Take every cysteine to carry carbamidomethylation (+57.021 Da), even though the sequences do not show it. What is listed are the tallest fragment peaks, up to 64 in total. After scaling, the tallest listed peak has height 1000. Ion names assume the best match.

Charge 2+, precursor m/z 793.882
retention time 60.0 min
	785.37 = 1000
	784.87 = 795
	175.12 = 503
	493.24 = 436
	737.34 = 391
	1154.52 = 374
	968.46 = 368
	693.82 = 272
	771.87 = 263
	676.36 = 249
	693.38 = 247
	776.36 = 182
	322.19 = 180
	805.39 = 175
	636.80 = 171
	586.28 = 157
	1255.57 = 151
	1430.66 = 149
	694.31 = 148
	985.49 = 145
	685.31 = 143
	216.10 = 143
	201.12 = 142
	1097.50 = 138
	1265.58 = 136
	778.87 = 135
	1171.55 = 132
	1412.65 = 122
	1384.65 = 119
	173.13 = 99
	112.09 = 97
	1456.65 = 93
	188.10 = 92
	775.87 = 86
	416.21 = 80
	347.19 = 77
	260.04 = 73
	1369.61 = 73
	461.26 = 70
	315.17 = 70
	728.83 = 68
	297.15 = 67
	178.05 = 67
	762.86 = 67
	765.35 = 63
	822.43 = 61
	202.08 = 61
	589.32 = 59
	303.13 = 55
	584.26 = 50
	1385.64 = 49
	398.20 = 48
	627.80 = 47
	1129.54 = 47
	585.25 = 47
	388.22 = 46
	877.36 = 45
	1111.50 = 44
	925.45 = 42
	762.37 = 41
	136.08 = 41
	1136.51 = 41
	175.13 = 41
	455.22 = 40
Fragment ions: 112.09 imm(R-NH3); 136.08 imm(Y); 173.13 a2; 175.12 y1; 188.10 int. NT-CO; 201.12 b2; 202.08 int. SN; 216.10 int. NT; 297.15 b3-H2O; 303.13 int. SNT; 315.17 b3; 322.19 y2; 388.22 a4; 398.20 b4-H2O; 416.21 b4; 455.22 b5-H2O; 461.26 y3-NH3; 493.24 y7^2+; 584.26 b6-H2O; 585.25 b6-NH3; 586.28 y9^2+; 589.32 y4-NH3; 627.80 y10-H2O^2+; 636.80 y10^2+; 676.36 y5-NH3; 685.31 y11-NH3^2+; 693.38 y5; 693.82 y11^2+; 728.83 y12-NH3^2+; 737.34 y12^2+; 765.35 b7; 784.87 prec-H2O^2+; 785.37 prec-NH3^2+; 805.39 y6-NH3; 822.43 y6; 877.36 b8-NH3; 968.46 y7-NH3; 985.49 y7; 1097.50 y8-NH3; 1154.52 y9-NH3; 1171.55 y9; 1255.57 y10-NH3; 1265.58 b11; 1369.61 y11-NH3; 1384.65 a12; 1412.65 b12; 1456.65 y12-NH3
Possible sequences:
- LSNTGEYESQRFR | 99%
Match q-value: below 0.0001 | Protein: Isoform 2 of Probable thioesterase PNKD (PNKD, Q8N490-2) | Residues: 113-125 | Residues whose order the peaks leave open: G5-E6, S9-R11

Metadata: Species listed for the study: Homo sapiens and Mus musculus. Cleavage enzyme: trypsin. The spectra were recorded on Q Exactive.